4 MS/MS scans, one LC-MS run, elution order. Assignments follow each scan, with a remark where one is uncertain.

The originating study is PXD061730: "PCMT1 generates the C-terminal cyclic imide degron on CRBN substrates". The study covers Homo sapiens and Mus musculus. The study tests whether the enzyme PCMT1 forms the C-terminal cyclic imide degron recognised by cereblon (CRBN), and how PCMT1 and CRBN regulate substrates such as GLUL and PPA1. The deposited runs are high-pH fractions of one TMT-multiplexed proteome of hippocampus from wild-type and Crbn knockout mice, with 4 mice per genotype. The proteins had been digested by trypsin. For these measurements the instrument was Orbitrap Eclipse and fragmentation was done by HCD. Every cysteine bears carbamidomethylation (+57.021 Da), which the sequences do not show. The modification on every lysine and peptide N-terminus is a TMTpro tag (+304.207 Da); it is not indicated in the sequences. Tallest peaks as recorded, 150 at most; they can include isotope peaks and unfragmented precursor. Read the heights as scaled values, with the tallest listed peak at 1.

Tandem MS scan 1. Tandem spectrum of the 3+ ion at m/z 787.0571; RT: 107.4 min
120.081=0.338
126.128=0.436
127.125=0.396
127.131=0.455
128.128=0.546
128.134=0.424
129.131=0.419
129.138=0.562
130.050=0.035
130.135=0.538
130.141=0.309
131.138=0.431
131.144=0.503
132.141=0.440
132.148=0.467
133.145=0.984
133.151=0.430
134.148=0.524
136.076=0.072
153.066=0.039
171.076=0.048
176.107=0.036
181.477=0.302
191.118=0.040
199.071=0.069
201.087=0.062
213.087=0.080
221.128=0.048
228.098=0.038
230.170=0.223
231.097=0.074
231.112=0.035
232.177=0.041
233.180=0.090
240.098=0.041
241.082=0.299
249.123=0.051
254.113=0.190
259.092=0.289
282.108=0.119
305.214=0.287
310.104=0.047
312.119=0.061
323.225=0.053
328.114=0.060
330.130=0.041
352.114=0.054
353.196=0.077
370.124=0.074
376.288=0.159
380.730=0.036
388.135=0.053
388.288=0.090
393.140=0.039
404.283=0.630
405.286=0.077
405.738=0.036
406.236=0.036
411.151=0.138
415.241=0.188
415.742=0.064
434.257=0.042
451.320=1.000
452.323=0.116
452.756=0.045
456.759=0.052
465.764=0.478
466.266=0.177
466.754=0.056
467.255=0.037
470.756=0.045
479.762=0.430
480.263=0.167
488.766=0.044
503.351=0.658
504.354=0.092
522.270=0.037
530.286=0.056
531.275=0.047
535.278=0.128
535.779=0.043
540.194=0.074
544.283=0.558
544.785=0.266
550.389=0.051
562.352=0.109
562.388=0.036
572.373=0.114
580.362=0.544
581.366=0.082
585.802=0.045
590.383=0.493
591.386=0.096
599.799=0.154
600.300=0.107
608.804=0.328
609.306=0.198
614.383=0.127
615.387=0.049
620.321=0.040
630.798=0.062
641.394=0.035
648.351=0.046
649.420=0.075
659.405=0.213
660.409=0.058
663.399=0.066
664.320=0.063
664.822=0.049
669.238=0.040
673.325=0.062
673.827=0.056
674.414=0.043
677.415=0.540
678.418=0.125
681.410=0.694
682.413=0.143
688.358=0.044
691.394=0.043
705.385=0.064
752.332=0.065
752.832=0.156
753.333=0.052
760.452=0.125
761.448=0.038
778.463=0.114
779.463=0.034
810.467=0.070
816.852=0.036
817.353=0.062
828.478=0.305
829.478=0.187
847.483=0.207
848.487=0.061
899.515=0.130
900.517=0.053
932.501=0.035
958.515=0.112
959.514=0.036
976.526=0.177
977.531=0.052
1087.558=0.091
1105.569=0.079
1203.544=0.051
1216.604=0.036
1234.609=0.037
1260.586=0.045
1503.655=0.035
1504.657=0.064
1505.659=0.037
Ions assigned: 451.320 is y1 +K, 614.383 is y2 +Y, 705.385 is b3 +RED, 353.196 is b3^2+, 1503.655 is b9, 752.332 is b9^2+, 816.852 is b10^2+ +E, 599.799 is y7-NH3^2+, 664.320 is y8-NH3^2+, 688.358 is b3-NH3, 120.081 is imm F, 136.076 is imm Y, 305.214 is tag ion, 126.128 is reporter, 127.125 is reporter, 127.131 is reporter, 128.128 is reporter, 128.134 is reporter, 129.131 is reporter, 129.138 is reporter, 130.135 is reporter, 130.141 is reporter, 131.138 is reporter, 131.144 is reporter, 132.141 is reporter, 132.148 is reporter, 133.145 is reporter, 133.151 is reporter, 134.148 is reporter, 452.323 is y1 isotope, 600.300 is y7-NH3^2+ isotope, 615.387 is y2 isotope, 664.822 is y8-NH3^2+ isotope, 817.353 is b10^2+ isotope
Peptide: REDYFEDEDEIYK
Assignment confidence: fairly confident
Calculated mass: 2358.1513 Da
Intensity explained: 42%
Protein: G-protein coupled receptor-associated sorting protein 2 (Gprasp2, Q8BUY8)

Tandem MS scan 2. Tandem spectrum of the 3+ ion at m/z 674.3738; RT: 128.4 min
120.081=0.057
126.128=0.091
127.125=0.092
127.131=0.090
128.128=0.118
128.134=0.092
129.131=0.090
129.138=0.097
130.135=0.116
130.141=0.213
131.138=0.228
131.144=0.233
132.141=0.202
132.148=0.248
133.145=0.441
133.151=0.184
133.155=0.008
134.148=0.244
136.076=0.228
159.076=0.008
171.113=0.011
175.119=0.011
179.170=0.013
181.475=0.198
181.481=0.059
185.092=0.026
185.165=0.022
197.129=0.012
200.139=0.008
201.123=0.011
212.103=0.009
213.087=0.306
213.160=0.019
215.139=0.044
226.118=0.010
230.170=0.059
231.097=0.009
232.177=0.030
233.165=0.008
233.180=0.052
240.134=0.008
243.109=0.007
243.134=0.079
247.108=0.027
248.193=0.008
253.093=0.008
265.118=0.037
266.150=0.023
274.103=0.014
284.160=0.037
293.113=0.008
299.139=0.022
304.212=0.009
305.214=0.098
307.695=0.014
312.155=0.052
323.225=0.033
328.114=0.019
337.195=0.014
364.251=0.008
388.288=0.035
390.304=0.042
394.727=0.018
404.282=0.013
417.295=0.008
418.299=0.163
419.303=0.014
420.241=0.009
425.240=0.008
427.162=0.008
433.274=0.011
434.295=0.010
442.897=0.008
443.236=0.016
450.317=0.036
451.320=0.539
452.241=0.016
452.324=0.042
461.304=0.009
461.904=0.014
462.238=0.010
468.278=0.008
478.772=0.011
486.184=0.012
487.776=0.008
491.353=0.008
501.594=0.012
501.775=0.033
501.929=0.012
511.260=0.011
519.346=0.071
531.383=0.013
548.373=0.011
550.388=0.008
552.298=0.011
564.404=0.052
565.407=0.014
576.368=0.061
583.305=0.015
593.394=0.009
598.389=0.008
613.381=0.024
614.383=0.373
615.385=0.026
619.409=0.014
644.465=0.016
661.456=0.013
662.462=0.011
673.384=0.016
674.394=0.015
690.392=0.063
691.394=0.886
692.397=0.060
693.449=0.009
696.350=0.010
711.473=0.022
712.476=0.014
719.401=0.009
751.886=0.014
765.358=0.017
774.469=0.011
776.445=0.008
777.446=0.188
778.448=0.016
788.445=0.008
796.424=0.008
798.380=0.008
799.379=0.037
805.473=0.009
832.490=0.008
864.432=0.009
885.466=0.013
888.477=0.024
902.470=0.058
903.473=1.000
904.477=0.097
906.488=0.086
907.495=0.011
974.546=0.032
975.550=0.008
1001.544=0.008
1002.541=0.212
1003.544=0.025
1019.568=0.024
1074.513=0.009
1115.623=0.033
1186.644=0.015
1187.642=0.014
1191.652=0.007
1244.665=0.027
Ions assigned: 451.320 is y1 +K, 614.383 is y2 +Y, 307.695 is y2^2+, 777.446 is y3 +Y, 906.488 is y4 +E, 1019.568 is y5 +L, 751.886 is y10^2+, 501.594 is y10^3+, 418.299 is b1 +L, 519.346 is b2 +T, 576.368 is b3 +G, 691.394 is b4 +D, 788.445 is b5 +P, 903.473 is b6 +D, 1002.541 is b7 +V, 1115.623 is b8 +L, 1244.665 is b9 +E, 434.295 is y1-NH3, 888.477 is y4-H2O, 501.775 is y5-NH3^2+, 885.466 is b6-H2O, 390.304 is a1, 491.353 is a2, 548.373 is a3, 974.546 is a7, 159.076 is int. TG, 185.092 is int. DP-CO, 185.165 is int. VL-CO, 213.087 is int. DP, 213.160 is int. VL, 215.139 is int. LE-CO, 243.134 is int. LE, 265.118 is int. EY-CO, 274.103 is int. TGD, 293.113 is int. EY, 312.155 is int. PDV, 328.114 is int. DPD, 425.240 is int. PDVL, 136.076 is imm Y, 305.214 is tag ion, 126.128 is reporter, 127.125 is reporter, 127.131 is reporter, 128.128 is reporter, 128.134 is reporter, 129.131 is reporter, 129.138 is reporter, 130.135 is reporter, 130.141 is reporter, 131.138 is reporter, 131.144 is reporter, 132.141 is reporter, 132.148 is reporter, 133.145 is reporter, 133.151 is reporter, 133.155 is reporter, 134.148 is reporter, 419.303 is b1 isotope, 452.324 is y1 isotope, 501.929 is y10^3+ isotope, 615.385 is y2 isotope, 692.397 is b4 isotope, 778.448 is y3 isotope, 904.477 is b6 isotope, 907.495 is y4 isotope, 975.550 is a7 isotope, 1003.544 is b7 isotope
Peptide: LTGDPDVLEYYK
Assignment confidence: confident
Calculated mass: 2020.1014 Da
Intensity explained: 83%

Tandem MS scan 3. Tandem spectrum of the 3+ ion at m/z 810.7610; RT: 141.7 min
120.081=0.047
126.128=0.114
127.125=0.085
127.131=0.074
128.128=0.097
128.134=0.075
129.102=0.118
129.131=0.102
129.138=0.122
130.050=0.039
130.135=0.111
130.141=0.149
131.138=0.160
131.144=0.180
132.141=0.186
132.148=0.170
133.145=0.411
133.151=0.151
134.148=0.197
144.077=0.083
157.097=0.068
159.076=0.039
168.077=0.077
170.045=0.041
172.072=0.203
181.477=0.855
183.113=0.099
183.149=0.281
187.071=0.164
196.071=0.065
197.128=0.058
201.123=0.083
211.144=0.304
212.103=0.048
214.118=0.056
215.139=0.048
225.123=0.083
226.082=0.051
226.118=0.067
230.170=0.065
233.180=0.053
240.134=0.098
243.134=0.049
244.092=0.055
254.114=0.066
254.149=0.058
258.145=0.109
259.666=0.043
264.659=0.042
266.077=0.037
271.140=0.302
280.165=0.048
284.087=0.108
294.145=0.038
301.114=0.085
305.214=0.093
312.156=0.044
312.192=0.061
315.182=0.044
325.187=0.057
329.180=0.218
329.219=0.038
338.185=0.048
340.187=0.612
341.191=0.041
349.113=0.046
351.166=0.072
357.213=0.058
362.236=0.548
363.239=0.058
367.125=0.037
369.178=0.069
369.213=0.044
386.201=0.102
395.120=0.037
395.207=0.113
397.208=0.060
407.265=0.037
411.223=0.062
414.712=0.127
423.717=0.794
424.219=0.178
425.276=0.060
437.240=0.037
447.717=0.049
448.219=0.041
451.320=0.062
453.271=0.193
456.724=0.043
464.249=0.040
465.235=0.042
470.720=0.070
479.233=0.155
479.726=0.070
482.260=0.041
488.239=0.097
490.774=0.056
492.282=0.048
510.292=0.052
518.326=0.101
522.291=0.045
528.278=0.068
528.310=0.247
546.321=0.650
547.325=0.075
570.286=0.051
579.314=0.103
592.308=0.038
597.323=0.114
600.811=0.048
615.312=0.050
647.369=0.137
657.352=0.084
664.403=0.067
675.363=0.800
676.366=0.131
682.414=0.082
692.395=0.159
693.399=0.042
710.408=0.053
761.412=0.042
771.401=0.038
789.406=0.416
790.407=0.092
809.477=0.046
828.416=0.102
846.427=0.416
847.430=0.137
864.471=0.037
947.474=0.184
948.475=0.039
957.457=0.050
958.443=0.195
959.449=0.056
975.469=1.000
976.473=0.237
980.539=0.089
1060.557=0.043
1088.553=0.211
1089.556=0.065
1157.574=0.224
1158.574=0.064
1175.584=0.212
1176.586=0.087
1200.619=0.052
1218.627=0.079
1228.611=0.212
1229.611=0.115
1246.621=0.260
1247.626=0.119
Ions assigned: 362.236 is b1 +G, 546.321 is b3 +PS, 675.363 is b4 +E, 789.406 is b5 +N, 846.427 is b6 +G, 975.469 is b7 +E, 1088.553 is b8 +L, 1175.584 is b9 +S, 1246.621 is b10 +A, 528.310 is b3-H2O, 657.352 is b4-H2O, 771.401 is b5-H2O, 828.416 is b6-H2O, 957.457 is b7-H2O, 958.443 is b7-NH3, 1157.574 is b9-H2O, 1228.611 is b10-H2O, 518.326 is a3, 647.369 is a4, 761.412 is a5, 947.474 is a7, 1060.557 is a8, 1218.627 is a10, 240.134 is int. LGS-H2O, 258.145 is int. LGS, 271.140 is int. VNG, 301.114 is int. ENG, 340.187 is int. PLE, 357.213 is int. GSLV, 369.213 is int. LSAP, 411.223 is int. APLE, 453.271 is int. PLEL, 510.292 is int. PLELG, 597.323 is int. PLELGS, 305.214 is tag ion, 126.128 is reporter, 127.125 is reporter, 127.131 is reporter, 128.128 is reporter, 128.134 is reporter, 129.131 is reporter, 129.138 is reporter, 130.135 is reporter, 130.141 is reporter, 131.138 is reporter, 131.144 is reporter, 132.141 is reporter, 132.148 is reporter, 133.145 is reporter, 133.151 is reporter, 134.148 is reporter, 341.191 is int. PLE isotope, 363.239 is b1 isotope, 547.325 is b3 isotope, 676.366 is b4 isotope, 790.407 is b5 isotope, 847.430 is b6 isotope, 948.475 is a7 isotope, 959.449 is b7-NH3 isotope, 976.473 is b7 isotope, 1089.556 is b8 isotope, 1158.574 is b9-H2O isotope, 1176.586 is b9 isotope, 1229.611 is b10-H2O isotope, 1247.626 is b10 isotope
Peptide: GPSENGELSAPLELGSLVNGVS
Assignment confidence: leaning
Next best: GPSENGELSAPLELSGLVNGVS, doubtful

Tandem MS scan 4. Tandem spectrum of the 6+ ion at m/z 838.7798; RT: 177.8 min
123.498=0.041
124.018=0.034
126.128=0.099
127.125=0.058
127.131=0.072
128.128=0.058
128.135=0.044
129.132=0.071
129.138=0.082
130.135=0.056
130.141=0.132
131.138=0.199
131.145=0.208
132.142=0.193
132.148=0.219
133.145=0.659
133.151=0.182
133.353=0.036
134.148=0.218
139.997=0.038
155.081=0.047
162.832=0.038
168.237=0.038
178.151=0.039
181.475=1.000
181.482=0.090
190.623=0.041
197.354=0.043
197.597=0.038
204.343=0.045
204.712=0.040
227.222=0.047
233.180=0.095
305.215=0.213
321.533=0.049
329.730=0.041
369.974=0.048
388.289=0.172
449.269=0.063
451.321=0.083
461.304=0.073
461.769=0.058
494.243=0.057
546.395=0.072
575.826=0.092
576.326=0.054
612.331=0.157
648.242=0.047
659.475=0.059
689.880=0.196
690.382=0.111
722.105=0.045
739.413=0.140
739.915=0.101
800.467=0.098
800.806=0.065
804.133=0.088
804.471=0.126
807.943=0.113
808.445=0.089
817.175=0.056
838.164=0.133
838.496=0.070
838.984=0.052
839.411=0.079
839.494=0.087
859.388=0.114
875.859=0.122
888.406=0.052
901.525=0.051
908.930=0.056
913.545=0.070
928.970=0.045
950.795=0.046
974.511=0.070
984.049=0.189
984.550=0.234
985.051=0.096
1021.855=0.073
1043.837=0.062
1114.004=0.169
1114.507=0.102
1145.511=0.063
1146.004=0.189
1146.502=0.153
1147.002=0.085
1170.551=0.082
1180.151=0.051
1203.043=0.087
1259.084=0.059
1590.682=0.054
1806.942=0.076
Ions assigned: 451.321 is y1 +K, 461.769 is y5^2+, 575.826 is y7^2+ +ID, 689.880 is y9^2+ +ID, 739.413 is y10^2+ +V, 807.943 is y11^2+ +H, 984.049 is y15^2+, 800.467 is y16^3+ +K, 875.859 is y18^3+ +IL, 913.545 is y19^3+ +L, 449.269 is b2 +GS, 612.331 is b3 +Y, 888.406 is b5 +M[+15.9949]E, 1145.511 is b17^2+, 659.475 is int. ILK, 305.215 is tag ion, 126.128 is reporter, 127.125 is reporter, 127.131 is reporter, 128.128 is reporter, 128.135 is reporter, 129.132 is reporter, 129.138 is reporter, 130.135 is reporter, 130.141 is reporter, 131.138 is reporter, 131.145 is reporter, 132.142 is reporter, 132.148 is reporter, 133.145 is reporter, 133.151 is reporter, 134.148 is reporter, 576.326 is y7^2+ isotope, 690.382 is y9^2+ isotope, 739.915 is y10^2+ isotope, 800.806 is y16^3+ isotope, 808.445 is y11^2+ isotope, 984.550 is y15^2+ isotope, 985.051 is y15^2+ 2nd isotope
Peptide: GSYM[+15.9949]EVEDNRSQVETEDLILKPGVVHVIDIDRGEEK
Assignment confidence: fairly confident
Calculated mass: 5026.6379 Da
Intensity explained: 52%
Protein: Aquaporin-4 (Aqp4, P55088)